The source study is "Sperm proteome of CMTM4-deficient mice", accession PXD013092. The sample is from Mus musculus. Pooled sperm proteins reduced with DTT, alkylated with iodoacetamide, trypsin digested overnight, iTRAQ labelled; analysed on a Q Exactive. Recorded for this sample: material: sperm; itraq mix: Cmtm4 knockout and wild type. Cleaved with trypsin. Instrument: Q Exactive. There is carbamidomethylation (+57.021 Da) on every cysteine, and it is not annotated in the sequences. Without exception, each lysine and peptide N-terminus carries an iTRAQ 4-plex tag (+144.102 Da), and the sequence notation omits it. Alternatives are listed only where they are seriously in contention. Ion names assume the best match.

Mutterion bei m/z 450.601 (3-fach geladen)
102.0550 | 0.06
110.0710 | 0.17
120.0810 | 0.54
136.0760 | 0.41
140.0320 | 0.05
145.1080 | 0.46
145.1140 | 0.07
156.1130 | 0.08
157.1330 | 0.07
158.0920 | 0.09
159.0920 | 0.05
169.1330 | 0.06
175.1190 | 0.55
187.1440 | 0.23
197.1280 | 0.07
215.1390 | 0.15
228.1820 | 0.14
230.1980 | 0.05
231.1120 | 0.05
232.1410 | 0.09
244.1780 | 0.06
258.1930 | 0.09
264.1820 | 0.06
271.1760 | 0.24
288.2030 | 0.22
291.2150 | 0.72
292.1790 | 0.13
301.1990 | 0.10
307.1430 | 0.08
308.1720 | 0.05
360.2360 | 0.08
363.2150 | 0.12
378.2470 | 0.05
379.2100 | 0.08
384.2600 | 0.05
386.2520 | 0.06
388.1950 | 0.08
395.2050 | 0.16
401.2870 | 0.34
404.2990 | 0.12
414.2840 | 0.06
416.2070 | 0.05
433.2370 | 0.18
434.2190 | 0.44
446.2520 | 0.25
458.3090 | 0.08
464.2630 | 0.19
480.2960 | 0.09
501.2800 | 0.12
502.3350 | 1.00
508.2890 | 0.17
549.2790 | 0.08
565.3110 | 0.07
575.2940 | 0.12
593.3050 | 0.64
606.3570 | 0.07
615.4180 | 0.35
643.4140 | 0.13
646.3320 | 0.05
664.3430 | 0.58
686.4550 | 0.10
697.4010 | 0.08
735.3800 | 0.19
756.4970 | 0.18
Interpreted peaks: 175.1190 -> y1; 288.2030 -> y2; 401.2870 -> y3; 502.3350 -> y4; 615.4180 -> y5; 686.4550 -> y6; 292.1790 -> b1; 363.2150 -> b2; 464.2630 -> b3; 593.3050 -> b4; 664.3430 -> b5; 735.3800 -> b6; 158.0920 -> y1-NH3; 271.1760 -> y2-NH3; 384.2600 -> y3-NH3; 446.2520 -> b3-H2O; 575.2940 -> b4-H2O; 646.3320 -> b5-H2O; 264.1820 -> a1; 565.3110 -> a4; 187.1440 -> int(IT-CO); 197.1280 -> int(IT-H2O); 215.1390 -> int(IT); 102.0550 -> E immonium; 120.0810 -> F immonium; 145.1080 -> intact tag
Putative peptide: FATEAAITILR
Confidence: confident
Share of listed intensity explained: 59%
Bonds covered: 10 of 10
Protein match: T-complex protein 1 subunit alpha (Tcp1, P11983)
Protein's organism: Mus musculus